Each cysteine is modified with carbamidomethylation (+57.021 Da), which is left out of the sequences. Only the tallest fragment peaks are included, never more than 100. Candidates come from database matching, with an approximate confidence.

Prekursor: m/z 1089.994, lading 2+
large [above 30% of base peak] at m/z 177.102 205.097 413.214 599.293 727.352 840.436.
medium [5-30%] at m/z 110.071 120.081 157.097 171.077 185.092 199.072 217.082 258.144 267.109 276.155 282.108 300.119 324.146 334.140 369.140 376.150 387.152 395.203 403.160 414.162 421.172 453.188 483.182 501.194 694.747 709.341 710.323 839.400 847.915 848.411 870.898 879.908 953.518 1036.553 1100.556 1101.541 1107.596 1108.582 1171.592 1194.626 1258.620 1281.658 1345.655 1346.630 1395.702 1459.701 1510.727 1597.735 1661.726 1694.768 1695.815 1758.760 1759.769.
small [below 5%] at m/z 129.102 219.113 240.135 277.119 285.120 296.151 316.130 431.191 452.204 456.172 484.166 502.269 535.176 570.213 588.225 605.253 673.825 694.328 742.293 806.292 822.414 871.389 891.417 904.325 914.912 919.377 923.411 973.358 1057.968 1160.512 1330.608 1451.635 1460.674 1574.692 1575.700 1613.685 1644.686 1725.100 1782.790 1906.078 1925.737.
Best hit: GFESPSDNSSAM[Oxidation]LLQWHEK
Estimated confidence: 0.99
Next best: none
Mods: oxidation on M12
Chemical formula: C94H139N25O33S
Explained intensity: 79%
Cleavages seen: 15 of 18
Protein match: Actin-related protein 2/3 complex subunit 5 (ARPC5, O15511)
Position in protein: 113-131
Taxon: Homo sapiens
Residues the ladder does not order: G1-F2, P5-S6, E18-K19
Marked peaks: 110.071 immonium H, 120.081 immonium F, 129.102 y1-18, 157.097 internal-SP-28, 177.102 a2, 185.092 internal-SP, 199.072 internal-ES-18, 205.097 b2, 217.082 internal-ES, 258.144 y2-18, 267.109 internal-HE, 276.155 y2, 277.119 internal-FE, 282.108 internal-PSD-18, 296.151 internal-WH-28, 300.119 internal-PSD, 316.130 b3-18, 324.146 internal-WH, 334.140 b3, 387.152 internal-SPSD, 395.203 y3-18, 403.160 b4-18, 413.214 y3, 414.162 internal-PSDN, 421.172 b4, 452.204 internal-QWH, 453.188 internal-WHE, 501.194 internal-PSDNS, 502.269 internal-M[Oxidation]LLQ, 588.225 internal-PSDNSS, 599.293 y4, 605.253 b6, 709.341 y5-18, 710.323 y5-17, 727.352 y5, 840.436 y6, 847.915 y15-64^2, 848.411 y15-64^2 iso1, 870.898 y15-18^2, 871.389 y15-17^2, 879.908 y15^2, 904.325 b9-17, 914.912 y16-17^2, 953.518 y7, 1036.553 y8-64, 1100.556 y8, 1107.596 y9-64, 1171.592 y9, 1194.626 y10-64, 1258.620 y10, 1281.658 y11-64, 1345.655 y11, 1395.702 y12-64, 1459.701 y12, 1510.727 y13-64

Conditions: This sample is of Homo sapiens origin. Conditions of this sample: clinical group: histologically normal; time: adult; material: B cells; extract: SDS-PAGE gel protein fractionation; method: gel fractionation, LTQ Orbitrap Elite; fraction: 22. The digestion used trypsin. How were the ions fragmented? By HCD.